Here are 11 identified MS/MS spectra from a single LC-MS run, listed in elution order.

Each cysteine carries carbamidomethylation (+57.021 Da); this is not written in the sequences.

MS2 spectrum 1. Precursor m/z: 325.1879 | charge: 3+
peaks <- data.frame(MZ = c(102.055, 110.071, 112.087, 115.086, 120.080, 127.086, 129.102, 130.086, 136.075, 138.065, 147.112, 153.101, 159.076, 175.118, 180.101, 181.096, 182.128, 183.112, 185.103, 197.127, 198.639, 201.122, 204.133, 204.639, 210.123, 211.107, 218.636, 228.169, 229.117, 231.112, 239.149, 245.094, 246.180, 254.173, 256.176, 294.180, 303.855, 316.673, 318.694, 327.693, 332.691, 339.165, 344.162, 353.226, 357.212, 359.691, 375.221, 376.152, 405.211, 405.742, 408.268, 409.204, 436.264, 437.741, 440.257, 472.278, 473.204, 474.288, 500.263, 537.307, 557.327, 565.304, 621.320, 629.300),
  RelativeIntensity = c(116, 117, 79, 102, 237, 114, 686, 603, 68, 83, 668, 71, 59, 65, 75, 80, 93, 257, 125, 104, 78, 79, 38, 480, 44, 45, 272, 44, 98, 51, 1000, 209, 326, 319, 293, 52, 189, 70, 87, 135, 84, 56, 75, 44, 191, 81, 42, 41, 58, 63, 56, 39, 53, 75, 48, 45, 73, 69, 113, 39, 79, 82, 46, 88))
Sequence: VRPM(+15.99)VEVK, 99%
PTMs: oxidation on M4
Monoisotopic mass: 972.5426 Da
Matched intensity: 63%
Bonds covered: 7 of 7
Neutral mass: 972.542 Da
Peaks accounted for: y1 147.112, y2 246.180, y3 375.221, y4 474.288, y5 621.320, y6++ 359.691, y7++ 437.741, b2 256.176, b3 353.226, b4 500.263, y1-H2O 129.102, y1-NH3 130.086, y2-H2O 228.169, y3-H2O 357.212, y5-CH4SO 557.327, y6-CH4SO++ 327.693, y7-CH4SO++ 405.742, b2-NH3 239.149, b2-NH3++ 120.080, b4-CH4SO 436.264, b7-H2O++ 405.211, prec-CH4SO+++ 303.855, internal-VE-CO 201.122, internal-VE-H2O 211.107, internal-VE 229.117, internal-PM(+15.99) 245.094, internal-PM(+15.99)V 344.162, internal-M(+15.99)VE 376.152, internal-PM(+15.99)VE 473.204, imm. E 102.055, imm. R-NH3 112.087

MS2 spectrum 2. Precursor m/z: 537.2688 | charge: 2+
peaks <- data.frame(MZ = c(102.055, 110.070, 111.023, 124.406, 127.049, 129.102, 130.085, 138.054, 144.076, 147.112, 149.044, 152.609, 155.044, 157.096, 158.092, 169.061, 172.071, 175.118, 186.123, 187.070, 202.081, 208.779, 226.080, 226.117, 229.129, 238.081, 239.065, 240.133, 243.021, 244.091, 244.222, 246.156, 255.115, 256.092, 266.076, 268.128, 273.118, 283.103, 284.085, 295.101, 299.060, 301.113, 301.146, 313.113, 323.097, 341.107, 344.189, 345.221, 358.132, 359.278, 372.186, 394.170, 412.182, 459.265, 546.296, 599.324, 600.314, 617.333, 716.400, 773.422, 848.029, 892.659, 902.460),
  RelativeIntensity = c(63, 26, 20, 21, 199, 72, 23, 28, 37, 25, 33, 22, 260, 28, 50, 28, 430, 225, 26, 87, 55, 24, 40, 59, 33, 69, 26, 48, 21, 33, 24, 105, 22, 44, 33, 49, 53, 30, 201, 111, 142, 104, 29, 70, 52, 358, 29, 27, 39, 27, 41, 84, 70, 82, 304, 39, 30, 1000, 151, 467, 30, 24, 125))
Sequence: GNEGVASNVAR, 99%
PTMs: none
Monoisotopic mass: 1072.5261 Da
Matched intensity: 75%
Bonds covered: 9 of 10
Neutral mass: 1072.523 Da
Peaks accounted for: y1 175.118, y2 246.156, y3 345.221, y4 459.265, y5 546.296, y6 617.333, y7 716.400, y8 773.422, y9 902.460, b2 172.071, b3 301.113, b4 358.132, y1-NH3 158.092, y2-NH3 229.129, y6-H2O 599.324, b2-NH3 155.044, b3-H2O 283.103, b3-NH3 284.085, b4-NH3 341.107, a2 144.076, a3 273.118, internal-GV-CO 129.102, internal-GV 157.096, internal-EG-H2O 169.061, internal-EG 187.070, internal-SN 202.081, internal-NE-H2O 226.080, internal-NE 244.091, internal-VASN 372.186, imm. E 102.055

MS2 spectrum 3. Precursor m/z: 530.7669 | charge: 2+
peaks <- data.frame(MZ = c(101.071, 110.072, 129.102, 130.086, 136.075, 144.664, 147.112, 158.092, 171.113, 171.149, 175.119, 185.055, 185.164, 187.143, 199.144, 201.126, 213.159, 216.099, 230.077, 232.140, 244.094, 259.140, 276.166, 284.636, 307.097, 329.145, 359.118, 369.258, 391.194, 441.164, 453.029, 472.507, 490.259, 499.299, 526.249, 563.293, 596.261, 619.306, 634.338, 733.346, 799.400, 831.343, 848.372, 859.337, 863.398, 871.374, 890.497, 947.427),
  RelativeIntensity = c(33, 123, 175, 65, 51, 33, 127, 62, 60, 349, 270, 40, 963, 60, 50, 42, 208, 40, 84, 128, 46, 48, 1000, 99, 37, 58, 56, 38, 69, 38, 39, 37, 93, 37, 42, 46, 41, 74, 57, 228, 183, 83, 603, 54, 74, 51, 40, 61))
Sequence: LVDNEVDTR, 99%
PTMs: none
Monoisotopic mass: 1059.5197 Da
Matched intensity: 63%
Bonds covered: 7 of 8
Neutral mass: 1059.519 Da
Peaks accounted for: y1 175.119, y2 276.166, y3 391.194, y4 490.259, y5 619.306, y6 733.346, y7 848.372, b2 213.159, y1-NH3 158.092, y2-NH3 259.140, y7-NH3 831.343, a2 185.164, internal-NE-CO 216.099, internal-DN 230.077, internal-NE 244.094, internal-VDN 329.145, internal-DNE 359.118

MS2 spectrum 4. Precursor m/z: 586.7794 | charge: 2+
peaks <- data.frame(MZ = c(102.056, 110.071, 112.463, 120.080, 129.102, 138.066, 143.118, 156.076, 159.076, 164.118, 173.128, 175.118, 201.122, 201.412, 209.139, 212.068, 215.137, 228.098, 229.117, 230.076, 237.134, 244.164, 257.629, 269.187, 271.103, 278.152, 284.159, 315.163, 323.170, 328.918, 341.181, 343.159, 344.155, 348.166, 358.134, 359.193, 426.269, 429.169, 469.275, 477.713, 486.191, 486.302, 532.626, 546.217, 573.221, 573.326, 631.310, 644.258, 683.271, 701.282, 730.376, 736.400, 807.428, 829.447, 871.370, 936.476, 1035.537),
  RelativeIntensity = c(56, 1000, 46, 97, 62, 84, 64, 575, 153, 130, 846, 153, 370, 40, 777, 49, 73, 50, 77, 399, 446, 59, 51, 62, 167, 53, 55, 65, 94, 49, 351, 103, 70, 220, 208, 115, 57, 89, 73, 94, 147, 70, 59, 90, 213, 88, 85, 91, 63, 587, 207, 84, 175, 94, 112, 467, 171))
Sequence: SLTGIGASGASDH, 99%
PTMs: none
Monoisotopic mass: 1171.5469 Da
Matched intensity: 51%
Bonds covered: 10 of 12
Neutral mass: 1171.544 Da
Peaks accounted for: y1 156.076, y2 271.103, y3 358.134, y4 429.169, y5 486.191, y6 573.221, y7 644.258, y8 701.282, b2 201.122, b4 359.193, y1-H2O 138.066, y8-H2O 683.271, y11-H2O++ 477.713, b3-H2O 284.159, b4-H2O 341.181, a2 173.128, internal-TG 159.076, internal-LT 215.137, imm. H 110.071

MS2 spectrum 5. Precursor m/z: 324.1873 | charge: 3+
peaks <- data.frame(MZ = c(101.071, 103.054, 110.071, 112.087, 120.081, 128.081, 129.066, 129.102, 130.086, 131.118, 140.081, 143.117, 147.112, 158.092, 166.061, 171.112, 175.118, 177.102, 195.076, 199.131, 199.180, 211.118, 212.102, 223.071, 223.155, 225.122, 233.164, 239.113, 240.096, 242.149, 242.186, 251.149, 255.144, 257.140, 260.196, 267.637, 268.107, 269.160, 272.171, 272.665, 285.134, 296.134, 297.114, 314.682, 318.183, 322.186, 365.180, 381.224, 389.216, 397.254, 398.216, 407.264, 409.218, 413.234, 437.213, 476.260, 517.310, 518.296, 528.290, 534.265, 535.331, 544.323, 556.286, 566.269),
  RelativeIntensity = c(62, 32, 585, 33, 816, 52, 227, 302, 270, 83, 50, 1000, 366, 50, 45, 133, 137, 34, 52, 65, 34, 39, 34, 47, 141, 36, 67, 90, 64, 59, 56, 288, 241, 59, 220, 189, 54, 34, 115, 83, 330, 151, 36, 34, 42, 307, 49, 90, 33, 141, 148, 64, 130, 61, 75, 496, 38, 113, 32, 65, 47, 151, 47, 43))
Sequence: QQGLFHLK, 99%
PTMs: none
Monoisotopic mass: 969.5396 Da
Matched intensity: 42%
Bonds covered: 4 of 7
Neutral mass: 969.540 Da
Peaks accounted for: y1 147.112, y2 260.196, y3 397.254, y3++ 199.131, y4 544.323, y4++ 272.665, y1-H2O 129.102, y1-NH3 130.086, y2-H2O 242.186, y7-NH3++ 413.234, b2-H2O 239.113, b2-NH3 240.096, b3-H2O 296.134, b4-H2O 409.218, b5-H2O 556.286, a1 101.071, prec-H2O+++ 318.183, internal-LFH 398.216, imm. H 110.071, imm. F 120.081

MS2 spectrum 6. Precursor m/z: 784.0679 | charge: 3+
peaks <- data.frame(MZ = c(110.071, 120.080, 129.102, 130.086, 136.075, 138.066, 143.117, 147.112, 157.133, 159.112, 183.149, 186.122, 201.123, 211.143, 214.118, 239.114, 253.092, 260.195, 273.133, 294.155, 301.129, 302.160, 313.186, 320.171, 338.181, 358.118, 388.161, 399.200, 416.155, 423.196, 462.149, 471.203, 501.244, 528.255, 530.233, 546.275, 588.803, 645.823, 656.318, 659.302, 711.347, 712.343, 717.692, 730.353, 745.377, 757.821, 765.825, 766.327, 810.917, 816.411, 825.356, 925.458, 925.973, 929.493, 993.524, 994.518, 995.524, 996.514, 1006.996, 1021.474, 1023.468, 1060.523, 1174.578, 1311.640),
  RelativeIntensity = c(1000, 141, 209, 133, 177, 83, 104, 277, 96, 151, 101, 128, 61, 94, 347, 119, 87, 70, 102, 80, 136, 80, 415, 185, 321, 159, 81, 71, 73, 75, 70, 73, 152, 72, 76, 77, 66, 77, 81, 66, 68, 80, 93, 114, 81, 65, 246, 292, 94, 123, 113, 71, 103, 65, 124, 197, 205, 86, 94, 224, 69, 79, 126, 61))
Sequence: VTHYSAAPIVHNMIANGNEALK, 99%
PTMs: none
Monoisotopic mass: 2349.1899 Da
Matched intensity: 52%
Bonds covered: 13 of 21
Neutral mass: 2349.182 Da
Peaks accounted for: y1 147.112, y2 260.195, y7 745.377, y8 816.411, y9 929.493, y10 1060.523, y11 1174.578, y12 1311.640, y12++ 656.318, y15++ 810.917, y18++ 925.458, y19++ 1006.996, b2 201.123, b3 338.181, b4 501.244, b6 659.302, b7 730.353, b11++ 588.803, b12++ 645.823, b13++ 711.347, y1-H2O 129.102, y1-NH3 130.086, b3-H2O 320.171, b7-H2O 712.343, internal-PI-CO 183.149, internal-PI 211.143, internal-TH 239.114, internal-HY-CO 273.133, internal-HY 301.129, internal-HYS 388.161, imm. H 110.071, imm. Y 136.075

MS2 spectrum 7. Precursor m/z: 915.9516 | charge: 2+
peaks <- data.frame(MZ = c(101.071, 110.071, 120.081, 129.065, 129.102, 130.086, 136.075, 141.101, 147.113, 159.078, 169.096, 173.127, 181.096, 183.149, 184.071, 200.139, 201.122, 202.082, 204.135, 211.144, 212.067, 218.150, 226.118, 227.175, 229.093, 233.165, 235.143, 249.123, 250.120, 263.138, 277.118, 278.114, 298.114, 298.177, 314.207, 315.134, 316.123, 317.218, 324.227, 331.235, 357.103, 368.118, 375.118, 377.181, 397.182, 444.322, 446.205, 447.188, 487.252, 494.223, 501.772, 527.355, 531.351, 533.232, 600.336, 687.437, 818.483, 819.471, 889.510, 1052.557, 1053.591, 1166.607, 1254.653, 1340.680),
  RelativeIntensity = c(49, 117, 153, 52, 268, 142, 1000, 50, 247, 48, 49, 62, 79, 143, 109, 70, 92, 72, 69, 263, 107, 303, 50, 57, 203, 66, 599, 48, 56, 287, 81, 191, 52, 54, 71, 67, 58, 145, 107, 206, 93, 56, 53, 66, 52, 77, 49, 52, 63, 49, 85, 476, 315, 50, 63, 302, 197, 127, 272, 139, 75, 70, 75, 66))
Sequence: VYNNSSNYAMGVSLLAK, 99%
PTMs: none
Monoisotopic mass: 1829.8982 Da
Matched intensity: 61%
Bonds covered: 12 of 16
Neutral mass: 1829.889 Da
Peaks accounted for: y1 147.113, y2 218.150, y3 331.235, y4 444.322, y5 531.351, y7 687.437, y8 818.483, y9 889.510, y11 1166.607, y13 1340.680, b2 263.138, b3 377.181, y1-H2O 129.102, y1-NH3 130.086, y2-H2O 200.139, y2-NH3 201.122, y3-NH3 314.207, a2 235.143, internal-NS-H2O 184.071, internal-NS 202.082, internal-LL 227.175, internal-NN 229.093, internal-YN-CO 250.120, internal-YN 278.114, internal-NNS-H2O 298.114, internal-NNS 316.123, imm. Y 136.075

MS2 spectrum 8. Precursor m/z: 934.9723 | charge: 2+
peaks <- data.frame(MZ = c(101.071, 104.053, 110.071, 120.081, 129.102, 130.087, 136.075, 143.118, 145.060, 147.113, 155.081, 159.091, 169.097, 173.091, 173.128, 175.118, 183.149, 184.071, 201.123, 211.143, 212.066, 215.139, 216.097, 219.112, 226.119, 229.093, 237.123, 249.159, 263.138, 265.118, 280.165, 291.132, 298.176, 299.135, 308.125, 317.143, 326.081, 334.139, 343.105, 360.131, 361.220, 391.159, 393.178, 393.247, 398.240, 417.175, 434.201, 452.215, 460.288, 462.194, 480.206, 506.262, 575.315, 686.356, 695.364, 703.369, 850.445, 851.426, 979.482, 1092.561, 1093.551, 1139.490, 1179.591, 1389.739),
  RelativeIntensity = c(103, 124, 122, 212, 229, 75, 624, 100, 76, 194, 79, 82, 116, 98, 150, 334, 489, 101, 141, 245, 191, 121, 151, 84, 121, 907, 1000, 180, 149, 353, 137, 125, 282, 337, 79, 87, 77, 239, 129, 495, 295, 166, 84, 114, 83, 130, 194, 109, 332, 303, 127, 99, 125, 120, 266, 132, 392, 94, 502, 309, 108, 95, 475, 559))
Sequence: TYSGAPLSLEFQDVSVR, 99%
PTMs: none
Monoisotopic mass: 1867.9316 Da
Matched intensity: 64%
Bonds covered: 11 of 16
Neutral mass: 1867.930 Da
Peaks accounted for: y1 175.118, y3 361.220, y4 460.288, y5 575.315, y6 703.369, y7 850.445, y8 979.482, y9 1092.561, y10 1179.591, y12 1389.739, y12++ 695.364, b2 265.118, b5 480.206, y6-NH3 686.356, b3-H2O 334.139, b4-H2O 391.159, b5-H2O 462.194, a2 237.123, a5 452.215, internal-SG 145.060, internal-AP 169.097, internal-LS-CO 173.128, internal-PL-CO 183.149, internal-LS 201.123, internal-PL 211.143, internal-SGA 216.097, internal-GAP 226.119, internal-PLS-H2O 280.165, internal-PLS 298.176, internal-YSG 308.125, imm. Q 101.071, imm. F 120.081, imm. Y 136.075

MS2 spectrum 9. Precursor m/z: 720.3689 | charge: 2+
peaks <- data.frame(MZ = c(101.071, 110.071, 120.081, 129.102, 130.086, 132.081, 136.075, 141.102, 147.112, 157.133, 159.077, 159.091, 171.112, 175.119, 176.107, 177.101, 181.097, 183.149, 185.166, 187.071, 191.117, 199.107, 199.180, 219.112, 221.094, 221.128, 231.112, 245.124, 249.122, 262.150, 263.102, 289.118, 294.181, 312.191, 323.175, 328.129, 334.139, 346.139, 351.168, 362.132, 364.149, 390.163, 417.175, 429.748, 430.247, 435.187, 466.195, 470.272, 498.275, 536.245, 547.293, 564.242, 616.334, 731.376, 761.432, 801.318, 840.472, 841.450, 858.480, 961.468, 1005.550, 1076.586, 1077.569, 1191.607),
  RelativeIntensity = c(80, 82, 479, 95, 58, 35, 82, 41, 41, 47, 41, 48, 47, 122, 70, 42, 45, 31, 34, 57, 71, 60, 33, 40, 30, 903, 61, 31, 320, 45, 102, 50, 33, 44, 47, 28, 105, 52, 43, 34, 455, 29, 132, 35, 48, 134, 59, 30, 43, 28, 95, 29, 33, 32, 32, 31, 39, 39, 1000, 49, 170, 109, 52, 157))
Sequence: TFDAFPTIWVSR, 99%
PTMs: none
Monoisotopic mass: 1438.7245 Da
Matched intensity: 78%
Bonds covered: 8 of 11
Neutral mass: 1438.723 Da
Peaks accounted for: y1 175.119, y2 262.150, y4 547.293, y6 761.432, y7 858.480, y7++ 429.748, y8 1005.550, y9 1076.586, y10 1191.607, b2 249.122, b3 364.149, b4 435.187, y2-NH3 245.124, y7-H2O 840.472, y7-NH3 841.450, b2-H2O 231.112, b3-H2O 346.139, b4-H2O 417.175, b5-H2O 564.242, a2 221.128, internal-DA-CO 159.077, internal-PT-CO 171.112, internal-PT-H2O 181.097, internal-DA 187.071, internal-AF-CO 191.117, internal-PT 199.107, internal-AF 219.112, internal-FD 263.102, internal-PTI-H2O 294.181, internal-PTI 312.191, internal-FDA 334.139, imm. F 120.081, imm. W 159.091

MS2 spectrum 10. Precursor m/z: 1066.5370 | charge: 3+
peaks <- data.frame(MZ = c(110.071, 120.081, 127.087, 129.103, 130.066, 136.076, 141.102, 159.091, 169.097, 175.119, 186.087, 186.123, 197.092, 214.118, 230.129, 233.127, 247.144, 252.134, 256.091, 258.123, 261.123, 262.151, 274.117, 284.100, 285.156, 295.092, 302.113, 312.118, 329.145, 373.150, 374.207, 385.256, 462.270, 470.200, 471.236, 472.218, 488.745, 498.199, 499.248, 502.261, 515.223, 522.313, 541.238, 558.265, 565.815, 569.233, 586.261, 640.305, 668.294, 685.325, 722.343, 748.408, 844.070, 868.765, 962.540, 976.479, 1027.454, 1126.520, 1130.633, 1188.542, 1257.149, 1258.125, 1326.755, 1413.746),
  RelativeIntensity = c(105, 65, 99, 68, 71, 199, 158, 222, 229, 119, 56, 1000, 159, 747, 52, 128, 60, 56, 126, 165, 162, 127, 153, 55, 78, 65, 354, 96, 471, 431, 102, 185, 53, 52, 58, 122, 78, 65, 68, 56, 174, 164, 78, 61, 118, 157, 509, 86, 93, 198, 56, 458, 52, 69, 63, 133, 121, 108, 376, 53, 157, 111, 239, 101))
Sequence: NVDWAVPYLQGYTNYSPVPATLPEHPLR, 90%
PTMs: none
Monoisotopic mass: 3196.5982 Da
Matched intensity: 79%
Bonds covered: 12 of 27
Neutral mass: 3196.589 Da
Peaks accounted for: y1 175.119, y3 385.256, y4 522.313, y6 748.408, y8 962.540, y10 1130.633, y10++ 565.815, y12 1326.755, y22++ 1257.149, b2 214.118, b3 329.145, b4 515.223, b5 586.261, b6 685.325, b2-NH3 197.092, b3-NH3 312.118, b4-NH3 498.199, b5-NH3 569.233, a2 186.123, a5 558.265, internal-PA-CO 141.102, internal-PA 169.097, internal-QG 186.087, internal-WA-CO 230.129, internal-PY-CO 233.127, internal-WA 258.123, internal-PY 261.123, internal-DW-CO 274.117, internal-DW 302.113, internal-DWA 373.150, internal-PYL 374.207, internal-VDWA 472.218, internal-PYLQ 502.261, imm. H 110.071, imm. Y 136.076, imm. W 159.091

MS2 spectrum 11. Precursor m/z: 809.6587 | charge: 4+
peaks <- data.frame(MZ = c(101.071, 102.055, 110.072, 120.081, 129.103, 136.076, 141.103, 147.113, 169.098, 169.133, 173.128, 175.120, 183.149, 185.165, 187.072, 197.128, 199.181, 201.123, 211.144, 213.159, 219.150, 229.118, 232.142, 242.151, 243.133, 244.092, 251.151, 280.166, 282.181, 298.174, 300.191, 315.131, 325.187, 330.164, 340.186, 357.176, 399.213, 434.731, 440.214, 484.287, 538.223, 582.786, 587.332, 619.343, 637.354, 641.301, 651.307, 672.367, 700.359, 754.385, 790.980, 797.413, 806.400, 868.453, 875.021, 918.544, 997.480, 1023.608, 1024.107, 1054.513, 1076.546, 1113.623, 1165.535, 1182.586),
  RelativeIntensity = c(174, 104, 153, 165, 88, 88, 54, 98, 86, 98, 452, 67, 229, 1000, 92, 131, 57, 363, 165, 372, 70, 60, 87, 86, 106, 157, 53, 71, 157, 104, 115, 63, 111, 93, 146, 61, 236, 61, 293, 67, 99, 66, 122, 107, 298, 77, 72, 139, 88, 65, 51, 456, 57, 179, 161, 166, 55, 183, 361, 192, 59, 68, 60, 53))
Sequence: VISLESDQDSIGGHFLELLQGEAPSESHIK, 90%
PTMs: none
Monoisotopic mass: 3234.6045 Da
Matched intensity: 45%
Bonds covered: 10 of 29
Neutral mass: 3234.606 Da
Peaks accounted for: y1 147.113, y4 484.287, y6 700.359, y7 797.413, y7++ 399.213, y8 868.453, y8++ 434.731, y9 997.480, y10 1054.513, y11 1182.586, b2 213.159, b3 300.191, y1-H2O 129.103, y11-NH3 1165.535, y11-H2O++ 582.786, b3-H2O 282.181, a2 185.165, internal-QGE 315.131, internal-SLE 330.164, internal-PSESH 538.223, internal-PSESHI 651.307, imm. Q 101.071, imm. E 102.055, imm. H 110.072, imm. F 120.081

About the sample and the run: Proteins were digested with trypsin. Fragmentation by HCD; spectra measured on Q Exactive.